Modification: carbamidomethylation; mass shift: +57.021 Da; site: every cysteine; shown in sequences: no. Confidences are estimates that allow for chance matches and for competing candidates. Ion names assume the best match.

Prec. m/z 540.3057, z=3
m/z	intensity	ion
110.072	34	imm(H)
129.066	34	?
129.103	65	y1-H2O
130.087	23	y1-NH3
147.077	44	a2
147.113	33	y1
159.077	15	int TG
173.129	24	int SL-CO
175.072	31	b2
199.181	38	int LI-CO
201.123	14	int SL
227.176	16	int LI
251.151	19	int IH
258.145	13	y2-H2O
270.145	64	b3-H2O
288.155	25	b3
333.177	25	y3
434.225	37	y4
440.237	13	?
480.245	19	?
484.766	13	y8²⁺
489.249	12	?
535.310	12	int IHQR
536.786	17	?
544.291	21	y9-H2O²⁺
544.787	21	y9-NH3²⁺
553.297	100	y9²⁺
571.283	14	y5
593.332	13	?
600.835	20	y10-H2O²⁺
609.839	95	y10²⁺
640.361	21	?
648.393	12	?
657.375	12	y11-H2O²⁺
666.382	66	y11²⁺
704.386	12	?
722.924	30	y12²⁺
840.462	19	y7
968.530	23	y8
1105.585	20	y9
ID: SSLIIHQRIHTGEK - confident, 99%
Calculated mass: 1617.8951 Da
Explained intensity: 86%
Backbone bonds with an ion: 10 of 13
Precursor neutral mass: 1617.895 Da
Residues the ladder does not order: R8-I9, G12-E13

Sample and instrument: Conditions of this sample: run type: standard. Fragmentation method: HCD. The peptides are synthetic standards.